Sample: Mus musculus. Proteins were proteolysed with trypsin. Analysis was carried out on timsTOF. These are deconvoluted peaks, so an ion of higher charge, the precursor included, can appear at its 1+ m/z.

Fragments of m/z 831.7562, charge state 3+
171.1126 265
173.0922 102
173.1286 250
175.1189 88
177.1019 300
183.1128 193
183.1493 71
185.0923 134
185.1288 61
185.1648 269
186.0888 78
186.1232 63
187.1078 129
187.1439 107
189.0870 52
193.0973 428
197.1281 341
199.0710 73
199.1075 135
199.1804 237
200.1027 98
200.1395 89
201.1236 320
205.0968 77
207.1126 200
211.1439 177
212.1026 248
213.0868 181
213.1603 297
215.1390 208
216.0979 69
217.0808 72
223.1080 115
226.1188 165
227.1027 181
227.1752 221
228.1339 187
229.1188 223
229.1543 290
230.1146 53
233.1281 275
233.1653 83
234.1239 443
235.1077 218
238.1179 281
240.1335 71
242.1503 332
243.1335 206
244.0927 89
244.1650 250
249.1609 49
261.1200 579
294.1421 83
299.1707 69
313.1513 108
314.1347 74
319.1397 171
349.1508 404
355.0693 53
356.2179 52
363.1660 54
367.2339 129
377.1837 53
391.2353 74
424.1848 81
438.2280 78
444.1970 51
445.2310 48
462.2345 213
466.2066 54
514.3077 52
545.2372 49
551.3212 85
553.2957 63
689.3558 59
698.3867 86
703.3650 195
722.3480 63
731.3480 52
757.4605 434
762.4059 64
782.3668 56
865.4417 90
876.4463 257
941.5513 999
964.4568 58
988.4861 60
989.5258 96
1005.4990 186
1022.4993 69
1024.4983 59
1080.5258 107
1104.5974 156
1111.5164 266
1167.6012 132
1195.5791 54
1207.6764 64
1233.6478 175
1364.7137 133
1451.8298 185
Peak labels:
244.17: y2
391.24: y3
757.46: y7
941.55: y9
1104.60: y10
1364.71: y12
349.15: b3
964.46: b9-H2O
1111.52: b10-H2O
234.12: a2
367.23: int(PGVL)
377.18: int(TFQ)
424.18: int(PYY)
551.32: int(PSPGVL)
What it could be:
* (cam)-GFSGTFQLSFPYYPSPGVLFPK (very low, 30%)